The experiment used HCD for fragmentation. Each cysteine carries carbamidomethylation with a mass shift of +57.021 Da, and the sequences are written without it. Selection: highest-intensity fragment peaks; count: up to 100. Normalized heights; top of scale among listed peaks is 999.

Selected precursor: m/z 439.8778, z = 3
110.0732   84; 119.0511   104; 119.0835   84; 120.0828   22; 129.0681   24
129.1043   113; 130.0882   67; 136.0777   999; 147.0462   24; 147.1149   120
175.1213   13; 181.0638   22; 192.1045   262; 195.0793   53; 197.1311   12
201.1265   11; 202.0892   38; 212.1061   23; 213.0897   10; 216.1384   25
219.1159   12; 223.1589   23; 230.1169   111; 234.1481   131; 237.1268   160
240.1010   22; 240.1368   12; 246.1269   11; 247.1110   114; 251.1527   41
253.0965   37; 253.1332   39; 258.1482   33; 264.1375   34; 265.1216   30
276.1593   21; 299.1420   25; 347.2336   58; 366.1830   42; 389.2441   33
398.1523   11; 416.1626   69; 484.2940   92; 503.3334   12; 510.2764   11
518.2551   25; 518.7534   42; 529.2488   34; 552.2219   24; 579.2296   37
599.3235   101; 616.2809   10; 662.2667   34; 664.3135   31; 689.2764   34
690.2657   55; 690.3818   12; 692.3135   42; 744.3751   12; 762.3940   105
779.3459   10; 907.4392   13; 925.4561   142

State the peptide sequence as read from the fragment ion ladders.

The precursor at m/z 439.8778, charge 3+, has a neutral mass of 1316.612 Da.

y-ion ladder, read starting at the C-terminus, from H2O plus a proton (19.018):
y1 147.1149: +128.0971 = K
y2 234.1481: +87.0332 = S
y3 347.2336: +113.0855 = L/I
y4 484.2940: +137.0604 = H
y5 599.3235: +115.0295 = D
y6 762.3940: +163.0705 = Y
y7 925.4561: +163.0621 = Y
Last y -> MH+ (whole peptide): 392.16 = a stretch of undetermined residues

Putting the steps together: (392.16 Da)YYDHLSK. This is not a full sequence. L is written for L/I.

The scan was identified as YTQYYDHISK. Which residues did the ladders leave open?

The gap of 392.16 is YTQ, calculated 392.170.
Peptide mass: 1316.604 Da (calculated).

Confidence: confident
Matched peaks:
- immonium H, 110.07
- y1-H2O+, 129.10
- y1-NH3+, 130.09
- immonium Y, 136.08
- y1+, 147.11
- internal IS, 201.13
- internal TQ-H2O, 212.11
- y2-H2O+, 216.14
- internal HI-CO, 223.16
- internal TQ, 230.12
- y2+, 234.15
- a2+, 237.13
- b2-H2O+, 247.11
- internal HI, 251.15
- internal DH, 253.10
- b2+, 265.12
- y3+, 347.23
- internal DHI, 366.18
- internal YDH, 416.16
- y4+, 484.29
- y8-H2O++, 518.26
- internal YDHI, 529.25
- internal YYDH, 579.23
- y5+, 599.32
- y6-H2O+, 744.38
- y6+, 762.39
- y7-H2O+, 907.44
- y7+, 925.46